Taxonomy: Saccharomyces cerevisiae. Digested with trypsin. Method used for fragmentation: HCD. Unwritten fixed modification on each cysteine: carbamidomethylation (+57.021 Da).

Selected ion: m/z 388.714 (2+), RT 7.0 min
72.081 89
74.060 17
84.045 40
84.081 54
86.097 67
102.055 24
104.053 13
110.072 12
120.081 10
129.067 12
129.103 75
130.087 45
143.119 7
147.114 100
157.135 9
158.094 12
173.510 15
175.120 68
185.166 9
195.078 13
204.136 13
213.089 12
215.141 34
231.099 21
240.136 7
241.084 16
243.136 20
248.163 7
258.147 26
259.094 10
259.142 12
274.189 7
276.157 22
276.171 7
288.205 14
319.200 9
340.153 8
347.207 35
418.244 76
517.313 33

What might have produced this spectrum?
TNEIATK - good

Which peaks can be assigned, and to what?
147.114 -> y1; 129.103 -> y1-H2O; 86.097 -> immonium L/I; 84.081 -> immonium K-NH3; 130.087 -> y1-NH3; 84.045 -> immonium E-H2O; 102.055 -> immonium E; 74.060 -> a1; 319.200 -> y3; 248.163 -> y2

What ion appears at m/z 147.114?
The signal at m/z 147.114 is annotated y1: the last residue (K), charge 1+.